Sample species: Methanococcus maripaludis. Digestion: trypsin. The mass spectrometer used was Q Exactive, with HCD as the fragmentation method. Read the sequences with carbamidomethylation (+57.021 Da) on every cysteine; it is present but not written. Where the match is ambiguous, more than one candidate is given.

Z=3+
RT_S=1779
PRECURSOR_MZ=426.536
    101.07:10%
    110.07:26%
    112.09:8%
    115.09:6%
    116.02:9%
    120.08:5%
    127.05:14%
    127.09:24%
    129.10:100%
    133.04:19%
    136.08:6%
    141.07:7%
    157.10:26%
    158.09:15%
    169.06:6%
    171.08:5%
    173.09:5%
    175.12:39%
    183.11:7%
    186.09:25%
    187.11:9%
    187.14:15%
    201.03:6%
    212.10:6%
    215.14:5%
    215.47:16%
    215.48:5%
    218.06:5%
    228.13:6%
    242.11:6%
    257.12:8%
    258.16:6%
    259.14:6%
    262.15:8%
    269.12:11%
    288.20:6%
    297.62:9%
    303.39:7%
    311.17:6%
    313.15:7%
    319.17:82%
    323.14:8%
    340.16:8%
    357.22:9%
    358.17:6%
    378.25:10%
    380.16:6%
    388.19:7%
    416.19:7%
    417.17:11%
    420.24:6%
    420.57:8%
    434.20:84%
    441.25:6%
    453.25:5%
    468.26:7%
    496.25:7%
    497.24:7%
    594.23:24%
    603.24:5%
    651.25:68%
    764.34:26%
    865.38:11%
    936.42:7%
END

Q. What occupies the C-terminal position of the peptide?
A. It is arginine (R).

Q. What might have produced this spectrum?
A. GVANATLGCN[Deamidated]GSR
ID confidence: 0.99

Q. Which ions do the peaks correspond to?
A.
mz,ion
112.09,Imm-R-NH3
129.10,a2
133.04,Imm-C(cam)
157.10,b2
158.09,y1-NH3
173.09,int(AT)
175.12,y1
186.09,int(AN)
187.14,int(TL-CO)
215.14,int(TL)
218.06,int(GC)
228.13,b3
257.12,int(ANA)
262.15,y2
297.62,y5 2+
319.17,y3
358.17,int(ANAT)
416.19,y4-H2O
417.17,y4-NH3
434.20,y4
496.25,b6-H2O
497.24,b6-NH3
594.23,y5
651.25,y6
764.34,y7
865.38,y8
936.42,y9

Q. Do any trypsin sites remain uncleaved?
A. No.

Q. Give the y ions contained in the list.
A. y1, y2, y3, y4, y5, y6, y7, y8 and y9.